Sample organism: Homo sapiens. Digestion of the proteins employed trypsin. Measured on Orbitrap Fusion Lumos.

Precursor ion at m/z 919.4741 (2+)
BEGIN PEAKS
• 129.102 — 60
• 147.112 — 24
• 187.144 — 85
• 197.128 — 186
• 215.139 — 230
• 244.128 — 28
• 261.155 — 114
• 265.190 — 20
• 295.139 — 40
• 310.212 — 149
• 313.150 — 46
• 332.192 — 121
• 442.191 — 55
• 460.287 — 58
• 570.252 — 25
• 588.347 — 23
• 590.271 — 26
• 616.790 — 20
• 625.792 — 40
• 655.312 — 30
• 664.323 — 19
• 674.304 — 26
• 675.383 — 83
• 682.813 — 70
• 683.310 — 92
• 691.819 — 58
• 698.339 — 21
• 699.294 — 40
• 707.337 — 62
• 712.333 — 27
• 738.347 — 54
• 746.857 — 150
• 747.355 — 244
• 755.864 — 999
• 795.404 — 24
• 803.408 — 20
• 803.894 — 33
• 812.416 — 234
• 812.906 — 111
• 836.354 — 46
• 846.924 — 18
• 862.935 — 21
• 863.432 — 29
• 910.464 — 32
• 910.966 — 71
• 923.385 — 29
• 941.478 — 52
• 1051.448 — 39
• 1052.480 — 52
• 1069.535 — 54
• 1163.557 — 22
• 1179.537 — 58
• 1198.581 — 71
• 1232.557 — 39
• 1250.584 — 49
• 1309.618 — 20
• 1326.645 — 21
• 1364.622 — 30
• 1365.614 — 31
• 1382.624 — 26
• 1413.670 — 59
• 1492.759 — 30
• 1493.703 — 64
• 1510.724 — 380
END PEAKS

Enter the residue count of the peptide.
Number of residues: 16.

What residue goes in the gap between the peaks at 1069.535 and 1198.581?
The residue matching the gap of 129.046 is glutamate (E), residue mass 129.043.

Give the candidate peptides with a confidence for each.
  ITIPSQEQEHSQKANK - very high

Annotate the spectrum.
y1-H2O = 129.102 | y1 = 147.112 | a2 = 187.144 | b2-H2O = 197.128 | b2 = 215.139 | y2-NH3 = 244.128 | y2 = 261.155 | internal PSQ-H2O = 295.139 | b3-H2O = 310.212 | internal PSQ = 313.150 | y3 = 332.192 | internal PSQE = 442.191 | y4 = 460.287 | internal PSQEQ = 570.252 | y5 = 588.347 | y11-NH3^2 = 655.312 | y6 = 675.383 | y12-H2O^2 = 698.339 | internal PSQEQE = 699.294 | y12^2 = 707.337 | y13-H2O^2 = 746.857 | y13-NH3^2 = 747.355 | y13^2 = 755.864 | y7-NH3 = 795.404 | y14-H2O^2 = 803.408 | y14-NH3^2 = 803.894 | y14^2 = 812.416 | y15^2 = 862.935 | y15^2 iso1 = 863.432 | prec-H2O^2 = 910.464 | prec-NH3^2 = 910.966 | y8 = 941.478 | y9 = 1069.535 | b10 = 1163.557 | y10 = 1198.581 | y11-NH3 = 1309.618 | y11 = 1326.645 | y12 = 1413.670 | y13-NH3 = 1493.703 | y13 = 1510.724

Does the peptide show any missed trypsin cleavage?
1, on the C-terminal side of K13.

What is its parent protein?
Semenogelin-1 (SEMG1, P04279), residues 330 to 345.

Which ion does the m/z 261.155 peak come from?
m/z: 261.155 | Ion: y2 | Description: the last 2 residues (NK), charge 1+